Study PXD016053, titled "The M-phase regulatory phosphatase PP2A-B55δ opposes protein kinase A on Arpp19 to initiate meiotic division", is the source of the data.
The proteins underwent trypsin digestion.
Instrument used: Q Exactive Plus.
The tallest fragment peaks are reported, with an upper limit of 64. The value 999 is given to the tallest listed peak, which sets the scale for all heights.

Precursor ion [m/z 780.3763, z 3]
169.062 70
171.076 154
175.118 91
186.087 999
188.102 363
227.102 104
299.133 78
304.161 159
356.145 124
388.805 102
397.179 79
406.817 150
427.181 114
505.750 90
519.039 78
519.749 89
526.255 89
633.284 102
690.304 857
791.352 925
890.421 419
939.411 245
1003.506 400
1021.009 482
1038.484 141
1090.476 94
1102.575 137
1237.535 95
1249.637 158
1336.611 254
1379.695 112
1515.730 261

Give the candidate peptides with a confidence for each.
[Acetyl]-AGQPEEAVHEFVLVTGAEEER (confidence 99%)

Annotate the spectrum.
m/z 171.08: b2+
m/z 175.12: y1+
m/z 186.09: int. GQ
m/z 227.10: int. PE
m/z 299.13: b3+
m/z 304.16: y2+
m/z 356.15: int. PEE
m/z 427.18: int. PEEA
m/z 633.28: y5+
m/z 690.30: y6+
m/z 791.35: y7+
m/z 890.42: y8+
m/z 1003.51: y9+
m/z 1021.01: y18++
m/z 1090.48: b10+
m/z 1102.58: y10+
m/z 1237.54: b11+
m/z 1249.64: y11+
m/z 1336.61: b12+
m/z 1515.73: y13+

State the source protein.
NSFL1 cofactor p47 (nsfl1c.L, Q7ZYT4), residues 2 to 22.

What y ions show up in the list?
y1, y2, y5, y6, y7, y8, y9, y10, y11, y13 and y18.